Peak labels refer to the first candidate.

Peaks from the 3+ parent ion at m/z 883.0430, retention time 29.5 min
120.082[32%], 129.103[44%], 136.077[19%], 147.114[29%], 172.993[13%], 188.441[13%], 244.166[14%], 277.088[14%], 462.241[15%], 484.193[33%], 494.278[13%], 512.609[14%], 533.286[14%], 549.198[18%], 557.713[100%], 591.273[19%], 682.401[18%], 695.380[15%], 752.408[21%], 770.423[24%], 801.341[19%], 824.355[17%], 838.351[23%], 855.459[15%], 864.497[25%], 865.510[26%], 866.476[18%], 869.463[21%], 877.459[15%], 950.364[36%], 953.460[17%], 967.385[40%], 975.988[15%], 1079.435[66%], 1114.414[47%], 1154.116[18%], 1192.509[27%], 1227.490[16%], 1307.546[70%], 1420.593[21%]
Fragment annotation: 147.11 -> y(1) | 462.24 -> y(3) | 591.27 -> y(4) | 950.36 -> y(7) | 1079.44 -> y(8) | 1192.51 -> y(9) | 1307.55 -> y(10) | 1420.59 -> y(11) | 838.35 -> b(8) | 967.39 -> b(9) | 484.19 -> b(9)++ | 1114.41 -> b(10) | 557.71 -> b(10)++ | 1227.49 -> b(11) | 129.10 -> y(1)-H2O | 549.20 -> b(10)-NH3++ | 277.09 -> internal EM(ox)
Call: LGHDDEGNEM(ox)LLDIEDDEEWEK
Confidence in the match: 90%
Modified residues: oxidation on M10; Cleavages seen: 11 of 21; Taxon: Acididesulfobacillus acetoxydans; Stretches of unproven order: L1-N8, D16-E18, W20-E21

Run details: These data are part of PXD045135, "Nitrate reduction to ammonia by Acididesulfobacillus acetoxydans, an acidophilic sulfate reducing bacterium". Organism: Acididesulfobacillus acetoxydans. The protease used was trypsin. Recorded with HCD fragmentation (instrument: Orbitrap Exploris 480).